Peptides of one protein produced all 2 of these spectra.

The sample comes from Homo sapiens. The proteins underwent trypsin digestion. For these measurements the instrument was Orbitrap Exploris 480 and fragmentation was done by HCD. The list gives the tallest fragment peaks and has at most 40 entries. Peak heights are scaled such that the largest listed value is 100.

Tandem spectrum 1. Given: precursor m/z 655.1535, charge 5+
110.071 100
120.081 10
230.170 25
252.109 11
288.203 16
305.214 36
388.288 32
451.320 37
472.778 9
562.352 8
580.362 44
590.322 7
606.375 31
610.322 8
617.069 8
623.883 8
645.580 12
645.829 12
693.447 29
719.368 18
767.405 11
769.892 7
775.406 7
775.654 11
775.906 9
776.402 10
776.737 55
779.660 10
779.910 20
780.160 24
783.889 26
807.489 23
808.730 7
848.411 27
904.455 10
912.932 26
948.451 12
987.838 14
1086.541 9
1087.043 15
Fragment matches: y1 +K[+304.2071] = 451.320, y2 +E = 580.362, y3 +L = 693.447, y4 +N = 807.489, y5^2 +H = 472.778, b7^2 = 590.322, b9^2 +EE = 719.368, b10^2 +E = 783.889, b11^2 +E = 848.411, b12^2 +E = 912.932, b13^2 +A = 948.451, b14^3 +K[+304.2071] = 776.737, y2-H2O = 562.352, int HN = 252.109, imm. H = 110.071, imm. F = 120.081, tag ion = 305.214
Shortlist: {"[+304.2071]-NSFREQLEEEEEAK[+304.2071]HNLEK[+304.2071]": "99%"}

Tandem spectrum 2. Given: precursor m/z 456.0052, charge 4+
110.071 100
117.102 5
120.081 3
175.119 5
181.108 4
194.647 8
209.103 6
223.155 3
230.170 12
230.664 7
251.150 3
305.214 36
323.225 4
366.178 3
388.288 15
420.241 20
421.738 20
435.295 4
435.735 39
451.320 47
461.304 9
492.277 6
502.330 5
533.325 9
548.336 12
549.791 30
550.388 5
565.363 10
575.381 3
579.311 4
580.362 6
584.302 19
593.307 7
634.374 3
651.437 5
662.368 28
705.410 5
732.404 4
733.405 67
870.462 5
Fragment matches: y1 +K[+304.2071] = 451.320, y2 +N = 565.363, b1 +[+304.2071]-D = 420.241, b2 +L = 533.325, b3 +E = 662.368, b4 +A = 733.405, b5 +H = 870.462, b5^2 = 435.735, b6^2 +I = 492.277, b7^2 +D = 549.791, b8^2 +S = 593.307, y2-NH3 = 548.336, b8-H2O^2 = 584.302, a3 = 634.374, a4 = 705.410, int AH-CO = 181.108, int AH = 209.103, int HI-CO = 223.155, int HI = 251.150, int HID = 366.178, imm. H = 110.071, tag ion = 305.214
Shortlist: {"[+304.2071]-DLEAHIDSANK[+304.2071]": "99%"}

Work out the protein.
Myosin-9 (MYH9, P35579).